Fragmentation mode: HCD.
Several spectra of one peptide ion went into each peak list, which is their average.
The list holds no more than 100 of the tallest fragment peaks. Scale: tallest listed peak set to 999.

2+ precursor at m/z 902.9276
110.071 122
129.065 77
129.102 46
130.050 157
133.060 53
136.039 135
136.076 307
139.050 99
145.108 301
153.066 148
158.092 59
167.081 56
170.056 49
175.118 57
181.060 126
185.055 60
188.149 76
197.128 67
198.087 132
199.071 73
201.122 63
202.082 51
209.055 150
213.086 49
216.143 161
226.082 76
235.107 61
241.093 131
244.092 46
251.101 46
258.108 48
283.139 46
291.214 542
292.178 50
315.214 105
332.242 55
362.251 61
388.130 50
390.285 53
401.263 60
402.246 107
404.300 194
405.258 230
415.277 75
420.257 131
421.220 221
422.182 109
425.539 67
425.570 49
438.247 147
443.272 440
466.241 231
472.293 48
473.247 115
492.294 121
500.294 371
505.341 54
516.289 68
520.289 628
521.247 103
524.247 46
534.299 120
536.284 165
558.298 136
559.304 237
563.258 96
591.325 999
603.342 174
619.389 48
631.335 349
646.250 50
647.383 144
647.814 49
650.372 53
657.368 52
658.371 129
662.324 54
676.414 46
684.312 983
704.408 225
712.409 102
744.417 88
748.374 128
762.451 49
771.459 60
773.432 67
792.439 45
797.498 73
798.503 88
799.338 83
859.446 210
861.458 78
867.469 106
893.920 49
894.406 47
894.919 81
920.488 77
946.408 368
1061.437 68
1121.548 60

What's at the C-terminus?
Arginine [R].

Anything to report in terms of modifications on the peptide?
Yes. Modification entry: an iTRAQ 4-plex tag on the N-terminus and carbamidomethylation on C12.

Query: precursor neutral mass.
It comes to 1803.841 Da, via (m/z − 1.00728) × 2.

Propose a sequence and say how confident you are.
(+144.10)-AVQGMLDFDYVC(+57.02)SR
Match probability: 0.99
Could also be: n/a

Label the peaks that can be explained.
{"136.076": "Imm-Y", "145.108": "intact tag", "158.092": "y1-NH3", "175.118": "y1", "188.149": "a1", "216.143": "b1", "315.214": "b2", "415.277": "a3", "422.182": "y3", "443.272": "b3", "472.293": "a4", "500.294": "b4", "521.247": "y4", "603.342": "a5", "631.335": "b5", "684.312": "y5", "744.417": "b6", "799.338": "y6", "859.446": "b7", "893.920": "parent-H2O²⁺", "894.406": "parent-NH3²⁺", "894.919": "parent-NH3²⁺ 13C", "946.408": "y7", "1061.437": "y8", "1121.548": "b9"}

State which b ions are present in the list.
b1, b2, b3, b4, b5, b6, b7 and b9.

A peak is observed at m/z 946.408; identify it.
You are looking at y7 at m/z 946.408, which corresponds to the last 7 residues (FDYVCSR), charge 1+.

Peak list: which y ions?
y1, y3, y4, y5, y6, y7 and y8.